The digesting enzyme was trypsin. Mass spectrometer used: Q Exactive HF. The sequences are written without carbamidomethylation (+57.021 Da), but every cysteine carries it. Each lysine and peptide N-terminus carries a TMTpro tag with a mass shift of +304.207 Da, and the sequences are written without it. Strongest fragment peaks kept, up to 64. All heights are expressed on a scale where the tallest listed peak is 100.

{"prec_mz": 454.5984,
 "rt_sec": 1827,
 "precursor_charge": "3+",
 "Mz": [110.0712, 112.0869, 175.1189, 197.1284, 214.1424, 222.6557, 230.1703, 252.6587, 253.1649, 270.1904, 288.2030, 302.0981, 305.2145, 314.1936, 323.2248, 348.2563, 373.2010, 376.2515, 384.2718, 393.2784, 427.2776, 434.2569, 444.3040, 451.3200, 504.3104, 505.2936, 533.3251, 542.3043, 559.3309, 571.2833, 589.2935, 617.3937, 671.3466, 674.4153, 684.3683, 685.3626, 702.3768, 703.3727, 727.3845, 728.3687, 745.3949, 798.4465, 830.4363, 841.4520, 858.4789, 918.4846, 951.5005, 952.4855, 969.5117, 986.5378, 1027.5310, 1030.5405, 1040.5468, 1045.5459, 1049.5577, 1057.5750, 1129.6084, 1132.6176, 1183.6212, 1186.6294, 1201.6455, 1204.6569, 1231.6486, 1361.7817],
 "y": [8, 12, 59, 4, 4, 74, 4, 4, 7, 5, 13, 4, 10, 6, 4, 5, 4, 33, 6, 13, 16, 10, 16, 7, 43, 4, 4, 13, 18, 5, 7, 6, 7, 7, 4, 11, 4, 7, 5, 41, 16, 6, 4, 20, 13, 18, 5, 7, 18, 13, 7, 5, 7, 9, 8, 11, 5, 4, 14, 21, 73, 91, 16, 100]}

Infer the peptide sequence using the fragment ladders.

A precursor at m/z 454.5984 with charge 3+ means a neutral mass of 1360.773 Da.

Take water plus a proton (19.018) as the start and read the y series from the C-terminus:
y1 175.1189: +156.1011 = R
y3 444.3040: +269.1851 = a gap, perhaps L/I + R
y4 559.3309: +115.0269 = D
y(n) 745.3949: +186.0640 = a gap, perhaps W, or A + D, or E + G
y(n) 858.4789: +113.0840 = L/I
y(n) 986.5378: +128.0589 = Q
How far from the last y ion to MH+? 375.24 = A with the terminal +304.21

In the b series, reading runs from the N-terminus and begins at a proton (1.007):
b1 376.2515: +375.2442 = A with the terminal +304.21
b2 504.3104: +128.0589 = Q
b3 617.3937: +113.0833 = L/I
b4 674.4153: +57.0216 = G
b6 918.4846: +244.0693 = a gap, perhaps D + E, or M(+15.99) + P
Gap from the last b ion to MH+ - H2O: 425.29 = an unresolved gap

Between the cleavages of b 674.4153 and y 559.3309, by the precursor mass: 129.04 = E

Together the steps give AQLGED{269.1851}R, with each open stretch written as its mass. Each L may be isoleucine.

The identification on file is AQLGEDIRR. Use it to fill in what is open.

269.1851 = IR (calculated 269.185)
The whole peptide comes to 1360.775 Da, against 1360.773 measured.

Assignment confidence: 99%
Matched peaks:
m/z 1361.7817: p
m/z 222.6557: y(3) 2+
m/z 175.1189: y(1)
m/z 504.3104: b(2)
m/z 728.3687: y(6)-NH3
m/z 376.2515: b(1)
m/z 841.4520: y(7)-NH3
m/z 969.5117: y(8)-NH3
m/z 918.4846: b(6)
m/z 559.3309: y(4)
m/z 745.3949: y(6)
m/z 427.2776: y(3)-NH3
m/z 444.3040: y(3)
m/z 858.4789: y(7)
m/z 986.5378: y(8)
m/z 542.3043: y(4)-NH3
m/z 112.0869: imm. R-NH3
m/z 305.2145: tag ion
m/z 671.3466: y(5)-NH3
m/z 674.4153: b(4)
m/z 314.1936: y(2)-NH3
m/z 617.3937: b(3)
m/z 727.3845: y(6)-H2O
m/z 348.2563: a(1)
m/z 270.1904: internal IR
m/z 214.1424: y(3)-NH3 2+
m/z 373.2010: y(6) 2+
m/z 302.0981: internal GED